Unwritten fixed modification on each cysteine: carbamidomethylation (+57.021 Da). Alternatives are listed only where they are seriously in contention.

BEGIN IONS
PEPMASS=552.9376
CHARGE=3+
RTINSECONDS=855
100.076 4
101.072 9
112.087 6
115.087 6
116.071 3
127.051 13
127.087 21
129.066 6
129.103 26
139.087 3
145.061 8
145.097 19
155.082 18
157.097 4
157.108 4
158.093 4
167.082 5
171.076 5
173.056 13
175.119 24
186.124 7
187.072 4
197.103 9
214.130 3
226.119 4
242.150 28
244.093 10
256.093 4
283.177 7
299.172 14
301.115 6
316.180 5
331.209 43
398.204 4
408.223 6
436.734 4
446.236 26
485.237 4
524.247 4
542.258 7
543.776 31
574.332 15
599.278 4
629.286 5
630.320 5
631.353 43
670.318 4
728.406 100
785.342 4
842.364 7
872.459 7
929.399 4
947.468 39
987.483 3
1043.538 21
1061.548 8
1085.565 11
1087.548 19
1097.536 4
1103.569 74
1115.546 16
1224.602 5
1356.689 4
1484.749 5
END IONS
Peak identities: 175.119 -> y1 +R | 331.209 -> y3 +GV | 446.236 -> y4 +D | 574.332 -> y5 +K | 631.353 -> y6 +G | 316.180 -> y6^2 | 728.406 -> y7 +P | 408.223 -> y8^2 +S | 872.459 -> y9 +G | 436.734 -> y9^2 | 987.483 -> y10 +D | 1115.546 -> y12 +GA | 1356.689 -> y14 +P(ox)K | 1484.749 -> y16 +AG | 173.056 -> b2 +GD | 244.093 -> b3 +A | 301.115 -> b4 +G | 542.258 -> b6 +P(ox)K | 599.278 -> b7 +G | 670.318 -> b8 +A | 785.342 -> b9 +D | 842.364 -> b10 +G | 929.399 -> b11 +S | 157.108 -> y1-H2O | 158.093 -> y1-NH3 | 485.237 -> y10-H2O^2 | 1097.536 -> y12-H2O | 524.247 -> b6-H2O | 145.061 -> a2 | 101.072 -> AG-CO internal | 127.087 -> PG-CO internal | 129.066 -> AG internal | 129.103 -> GV-CO internal | 155.082 -> PG internal | 157.097 -> GV internal | 171.076 -> GP(ox) internal | 186.124 -> KG internal | 187.072 -> DA internal | 242.150 -> P(ox)K internal | 283.177 -> PGK internal | 299.172 -> GP(ox)K internal | 398.204 -> PGKD internal | 112.087 -> immonium R-NH3
First choice: GDAGP(ox)KGADGSPGKDGVR
Confidence: 0.70

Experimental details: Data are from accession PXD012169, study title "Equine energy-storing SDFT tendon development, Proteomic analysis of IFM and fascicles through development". Sample from Equus caballus. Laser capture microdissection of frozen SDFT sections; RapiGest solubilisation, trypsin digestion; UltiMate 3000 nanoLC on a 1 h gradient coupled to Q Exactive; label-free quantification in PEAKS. Conditions of this sample: material: superficial digital flexor tendon fascicles; time: foetus (6-9 months gestation). Cleaved with trypsin. The data come from Q Exactive.